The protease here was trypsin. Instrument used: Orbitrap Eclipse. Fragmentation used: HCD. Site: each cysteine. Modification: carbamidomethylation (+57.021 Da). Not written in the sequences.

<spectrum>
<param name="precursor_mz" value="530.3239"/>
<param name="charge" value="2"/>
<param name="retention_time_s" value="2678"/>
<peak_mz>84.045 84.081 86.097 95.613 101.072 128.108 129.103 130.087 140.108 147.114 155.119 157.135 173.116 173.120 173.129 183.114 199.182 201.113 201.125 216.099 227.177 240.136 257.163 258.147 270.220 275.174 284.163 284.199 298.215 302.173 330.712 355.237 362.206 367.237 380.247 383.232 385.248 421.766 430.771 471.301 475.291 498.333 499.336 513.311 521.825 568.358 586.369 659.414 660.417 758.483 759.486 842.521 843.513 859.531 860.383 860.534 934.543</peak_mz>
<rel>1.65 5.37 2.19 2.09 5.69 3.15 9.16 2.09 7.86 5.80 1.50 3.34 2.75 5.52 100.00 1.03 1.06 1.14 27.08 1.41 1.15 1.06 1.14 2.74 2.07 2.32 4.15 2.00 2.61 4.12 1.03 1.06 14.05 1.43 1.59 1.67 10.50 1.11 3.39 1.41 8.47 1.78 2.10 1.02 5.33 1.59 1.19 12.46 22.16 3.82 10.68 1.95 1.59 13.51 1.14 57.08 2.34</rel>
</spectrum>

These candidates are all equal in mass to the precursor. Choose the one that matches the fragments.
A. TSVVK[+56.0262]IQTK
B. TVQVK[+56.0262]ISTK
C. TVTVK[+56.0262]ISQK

C, peptide TVTVK[+56.0262]ISQK. How many b and y ions does each candidate match? 1 for A, 3 for B and 9 for C.

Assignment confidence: fairly confident
Fragment annotation:
a2 173.129
b2 201.125
y3 362.206
y7 859.531
y5 659.414
internal TVK[+56.0262] 385.248
y1-H2O 129.103
y4 475.291
y1 147.114
imm Q 101.072
imm K-NH3 84.081
b3-H2O 284.163
b3 302.173
y6 758.483
y2-NH3 258.147
internal K[+56.0262]I 298.215
y2 275.174
imm L/I 86.097
y1-NH3 130.087
internal K[+56.0262]I-CO 270.220
internal VK[+56.0262] 284.199
internal TVK[+56.0262]I 498.333
b4-H2O 383.232
imm Q-NH3 84.045
internal TVK[+56.0262]-H2O 367.237
internal SQ 216.099
y2-H2O 257.163
b2-H2O 183.114